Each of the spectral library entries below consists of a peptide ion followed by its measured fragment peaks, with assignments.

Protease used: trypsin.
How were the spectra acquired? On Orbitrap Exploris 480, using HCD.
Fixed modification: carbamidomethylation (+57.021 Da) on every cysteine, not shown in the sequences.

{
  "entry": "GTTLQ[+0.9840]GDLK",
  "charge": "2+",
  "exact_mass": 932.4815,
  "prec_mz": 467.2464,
  "moz": [101.071, 102.055, 110.071, 113.071, 120.081, 129.102, 130.086, 131.082, 136.076, 141.066, 147.113, 155.118, 157.134, 159.076, 159.091, 169.134, 173.129, 175.119, 185.092, 185.128, 185.165, 187.144, 196.108, 197.128, 214.118, 215.139, 219.116, 224.103, 226.118, 232.141, 242.113, 242.187, 243.134, 247.111, 260.197, 261.156, 297.963, 302.098, 309.192, 337.187, 337.690, 379.208, 407.720, 415.182, 420.727, 432.245, 440.724, 449.240, 458.245, 461.209, 485.309, 494.262, 498.220, 510.759, 516.230, 543.277, 561.288, 581.255, 638.278, 674.372, 687.418, 730.291, 775.420, 909.476],
  "abundance": [5, 8, 21, 29, 7, 45, 23, 41, 8, 12, 47, 14, 11, 36, 8, 7, 6, 12, 5, 5, 8, 42, 9, 11, 6, 24, 34, 15, 5, 5, 46, 6, 8, 7, 79, 6, 6, 14, 10, 5, 6, 10, 6, 11, 23, 36, 6, 18, 6, 8, 14, 5, 8, 5, 5, 16, 100, 5, 7, 68, 6, 6, 68, 6],
  "label": ["", "", "", "", "", "y1-H2O", "y1-NH3", "a2", "", "b2-H2O", "y1", "", "", "b2", "", "", "", "", "", "", "", "internal TL-CO", "", "internal TL-H2O", "", "internal TL", "", "", "", "", "b3-H2O", "y2-H2O", "internal LQ[+0.9840]", "", "y2", "", "", "internal Q[+0.9840]GD", "", "", "y6 2+", "y7-H2O 2+", "", "internal LQ[+0.9840]GD", "", "y4", "", "", "parent-H2O 2+", "", "", "", "", "", "", "y5-H2O", "y5", "", "", "y6", "", "", "y7", ""]
}
Certainty: firm, 99%

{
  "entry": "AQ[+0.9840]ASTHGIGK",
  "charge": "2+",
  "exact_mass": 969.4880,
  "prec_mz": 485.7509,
  "moz": [102.055, 110.071, 129.102, 130.086, 147.113, 155.082, 159.076, 173.092, 175.119, 183.076, 186.124, 201.087, 201.123, 204.134, 209.104, 272.124, 306.677, 317.219, 339.688, 350.193, 359.204, 366.177, 371.687, 374.240, 376.676, 376.707, 383.167, 385.188, 385.713, 427.204, 432.224, 441.228, 442.240, 450.234, 453.744, 454.205, 467.744, 468.243, 476.713, 493.290, 496.252, 506.239, 511.299, 539.293, 541.309, 567.289, 569.267, 597.264, 605.308, 612.346, 624.310, 642.323, 654.283, 678.381, 681.369, 699.379, 739.376, 742.366, 752.407, 767.369, 770.416, 824.386, 881.449, 899.458],
  "abundance": [24, 23, 16, 5, 10, 20, 5, 100, 14, 3, 5, 91, 5, 23, 3, 13, 3, 4, 10, 9, 4, 6, 18, 24, 4, 3, 3, 10, 29, 3, 3, 35, 7, 10, 5, 9, 5, 6, 4, 3, 6, 5, 22, 4, 7, 15, 3, 3, 8, 18, 5, 3, 6, 3, 4, 39, 3, 4, 11, 6, 97, 3, 4, 8],
  "label": ["", "imm. H", "y1-H2O", "y1-NH3", "y1", "", "internal AS", "a2", "", "b2-H2O", "y2-H2O", "b2", "", "y2", "", "b3", "y6 2+", "y3", "", "y7 2+", "", "", "", "y4", "", "y8-H2O 2+", "internal STHG", "", "y8 2+", "", "", "y9-H2O 2+", "", "y9 2+", "", "", "", "", "", "", "", "", "y5", "", "", "", "a6", "b6", "", "y6", "", "", "b7", "", "y7-H2O", "y7", "a8", "", "y8-H2O", "b8", "y8", "b9", "y9-H2O", "y9"]
}
Certainty: firm, 99%